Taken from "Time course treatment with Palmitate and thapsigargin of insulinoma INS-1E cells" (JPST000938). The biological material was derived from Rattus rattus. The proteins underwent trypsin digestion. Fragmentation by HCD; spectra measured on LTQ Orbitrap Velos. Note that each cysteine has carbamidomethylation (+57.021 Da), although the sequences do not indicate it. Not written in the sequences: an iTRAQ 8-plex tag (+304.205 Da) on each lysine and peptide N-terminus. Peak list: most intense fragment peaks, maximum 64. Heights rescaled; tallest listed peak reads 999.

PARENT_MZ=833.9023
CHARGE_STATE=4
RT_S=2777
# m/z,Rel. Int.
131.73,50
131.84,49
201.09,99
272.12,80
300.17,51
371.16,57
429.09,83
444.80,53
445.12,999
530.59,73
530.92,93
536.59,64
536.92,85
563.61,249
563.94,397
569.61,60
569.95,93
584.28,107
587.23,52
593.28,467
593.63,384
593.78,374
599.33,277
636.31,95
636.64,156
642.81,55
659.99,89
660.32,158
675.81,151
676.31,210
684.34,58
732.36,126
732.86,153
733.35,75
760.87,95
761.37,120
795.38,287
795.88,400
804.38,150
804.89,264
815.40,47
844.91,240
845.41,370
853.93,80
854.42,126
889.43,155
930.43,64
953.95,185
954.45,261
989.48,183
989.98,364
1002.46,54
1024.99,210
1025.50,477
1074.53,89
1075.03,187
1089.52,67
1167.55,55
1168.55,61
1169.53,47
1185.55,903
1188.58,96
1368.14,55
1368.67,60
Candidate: SHFQSDTQDLGSVAEAAVPSADSEPGAAQR
P(correct): 90%
Next best: n/a
Modifications: only the fixed ones
Chemical formula: C132[13C]7H218N41[15N]O53
Theoretical neutral mass: 3331.5860 Da
Cleavages seen: 13 of 29
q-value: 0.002
Residues the ladder does not order: S1-D9, P19-A21, S23-E24, P25-R30
Interpreted peaks: 201.09 is internal-AE, 272.12 is internal-AEA, 300.17 is y6(2+), 371.16 is internal-PSAD, 584.28 is y12-H2O(2+), 587.23 is internal-PSADSE, 593.28 is y12(2+), 593.78 is y12(2+) isotope, 599.33 is y6, 642.81 is y13(2+), 675.81 is b9(2+), 676.31 is b9(2+) isotope, 732.36 is b10(2+), 732.86 is b10(2+) isotope, 760.87 is b11(2+), 761.37 is b11(2+) isotope, 795.38 is b12-H2O(2+), 795.88 is b12-NH3(2+), 804.38 is b12(2+), 804.89 is y17-H2O(2+), 815.40 is y8, 844.91 is b13-H2O(2+), 845.41 is b13-NH3(2+), 853.93 is b13(2+), 854.42 is y18-H2O(2+), 889.43 is b14(2+), 930.43 is y9, 953.95 is b15(2+), 954.45 is b15(2+) isotope, 989.48 is b16(2+), 989.98 is b16(2+) isotope, 1024.99 is b17(2+), 1025.50 is b17(2+) isotope, 1074.53 is b18(2+), 1075.03 is b18(2+) isotope, 1089.52 is b7-H2O, 1167.55 is y12-H2O, 1168.55 is y12-NH3, 1169.53 is y12-NH3 isotope, 1185.55 is y12